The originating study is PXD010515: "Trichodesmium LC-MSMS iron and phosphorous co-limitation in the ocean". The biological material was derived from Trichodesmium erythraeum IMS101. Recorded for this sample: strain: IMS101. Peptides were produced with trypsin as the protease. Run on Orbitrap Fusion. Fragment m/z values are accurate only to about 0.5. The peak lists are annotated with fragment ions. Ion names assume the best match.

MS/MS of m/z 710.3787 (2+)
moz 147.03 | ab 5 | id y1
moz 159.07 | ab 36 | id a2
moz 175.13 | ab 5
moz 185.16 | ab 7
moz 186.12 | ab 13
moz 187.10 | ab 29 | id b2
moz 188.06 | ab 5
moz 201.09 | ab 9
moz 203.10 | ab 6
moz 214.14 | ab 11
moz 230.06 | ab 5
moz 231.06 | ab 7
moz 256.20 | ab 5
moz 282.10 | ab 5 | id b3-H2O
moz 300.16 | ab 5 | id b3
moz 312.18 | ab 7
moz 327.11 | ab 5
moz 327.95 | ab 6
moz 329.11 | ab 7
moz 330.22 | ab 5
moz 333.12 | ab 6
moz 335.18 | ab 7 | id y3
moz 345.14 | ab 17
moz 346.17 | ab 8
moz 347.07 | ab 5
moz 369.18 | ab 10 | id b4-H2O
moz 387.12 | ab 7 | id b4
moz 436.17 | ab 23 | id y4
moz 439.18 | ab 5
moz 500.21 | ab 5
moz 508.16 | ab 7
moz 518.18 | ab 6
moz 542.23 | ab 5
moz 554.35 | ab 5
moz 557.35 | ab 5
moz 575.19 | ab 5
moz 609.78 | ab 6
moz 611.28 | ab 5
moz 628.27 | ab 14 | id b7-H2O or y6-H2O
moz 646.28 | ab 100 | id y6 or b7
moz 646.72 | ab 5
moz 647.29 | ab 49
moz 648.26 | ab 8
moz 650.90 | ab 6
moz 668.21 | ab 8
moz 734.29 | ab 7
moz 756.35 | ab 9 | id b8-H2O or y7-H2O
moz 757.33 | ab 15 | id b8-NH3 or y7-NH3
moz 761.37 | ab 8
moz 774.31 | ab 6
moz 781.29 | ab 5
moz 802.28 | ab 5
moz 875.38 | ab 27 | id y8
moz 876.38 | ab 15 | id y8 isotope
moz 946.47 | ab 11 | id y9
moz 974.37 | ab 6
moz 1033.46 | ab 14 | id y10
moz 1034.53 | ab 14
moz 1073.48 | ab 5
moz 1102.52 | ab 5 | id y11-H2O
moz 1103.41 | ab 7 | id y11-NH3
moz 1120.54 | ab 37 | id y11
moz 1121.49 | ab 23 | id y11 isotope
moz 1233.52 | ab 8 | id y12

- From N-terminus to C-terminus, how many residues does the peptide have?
  14 residues in total.

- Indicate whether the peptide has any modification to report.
  No modification to report.

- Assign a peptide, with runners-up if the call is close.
  - SVISSATQPLTGMK (prob. 99%)

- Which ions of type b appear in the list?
  b2, b3 and b4.

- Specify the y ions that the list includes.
  y1, y3, y4, y8, y9, y10, y11 and y12.

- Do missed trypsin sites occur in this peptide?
  It has none.

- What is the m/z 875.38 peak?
  m/z: 875.38 | Ion: y8 | Description: the last 8 residues (TQPLTGMK), charge 1+